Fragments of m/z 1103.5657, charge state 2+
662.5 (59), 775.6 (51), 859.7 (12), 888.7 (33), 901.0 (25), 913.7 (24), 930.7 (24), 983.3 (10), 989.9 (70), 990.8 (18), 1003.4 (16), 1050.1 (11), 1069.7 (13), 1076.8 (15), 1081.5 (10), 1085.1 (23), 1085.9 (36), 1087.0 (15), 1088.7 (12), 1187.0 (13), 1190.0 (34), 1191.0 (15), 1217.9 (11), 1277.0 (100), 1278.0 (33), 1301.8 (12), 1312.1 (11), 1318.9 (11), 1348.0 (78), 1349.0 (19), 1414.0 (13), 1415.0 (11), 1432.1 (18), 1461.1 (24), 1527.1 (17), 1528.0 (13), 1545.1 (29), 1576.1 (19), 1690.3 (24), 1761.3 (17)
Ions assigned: 662.5 -> y6 | 775.6 -> y7 | 888.7 -> y8 | 989.9 -> y9 | 1190.0 -> y11 | 1277.0 -> y12 | 1348.0 -> y13 | 1461.1 -> y14 | 1576.1 -> y15 | 1690.3 -> y16 | 1761.3 -> y17 | 859.7 -> b7 | 930.7 -> b8 | 1217.9 -> b11 | 1318.9 -> b12 | 1432.1 -> b13 | 1545.1 -> b14 | 1085.9 -> y10-NH3 | 913.7 -> b8-NH3 | 1301.8 -> b12-NH3 | 1414.0 -> b13-H2O | 1527.1 -> b14-H2O | 1076.8 -> a10 | 990.8 -> y9 M+1 | 1087.0 -> y10-NH3 M+1 | 1191.0 -> y11 M+1 | 1278.0 -> y12 M+1 | 1349.0 -> y13 M+1
Best candidate: NIW[+31.9898]ANDLASSLTLLGELESK (high)
Formula: C96H156N24O35
Calculated mass: 2205.1165 Da
Share of listed intensity explained: 83%
Bond coverage: 11 of 19
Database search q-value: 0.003
Order taken from the database: N1-W3, S10-L11, G15-K20

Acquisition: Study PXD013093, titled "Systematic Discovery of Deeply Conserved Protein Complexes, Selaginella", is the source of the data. Source organism: Selaginella moellendorffii. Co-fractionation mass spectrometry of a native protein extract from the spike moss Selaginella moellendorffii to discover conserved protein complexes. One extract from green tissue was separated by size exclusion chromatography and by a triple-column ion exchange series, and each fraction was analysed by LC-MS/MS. Experimental condition: run type: fraction series; material: green tissue; extract: native protein extract, size exclusion chromatography; fraction: SEC fraction 23. The enzyme used for digestion was trypsin. Note that the instrument was Orbitrap Fusion Lumos. Expect fragment mass errors of up to 0.5 m/z.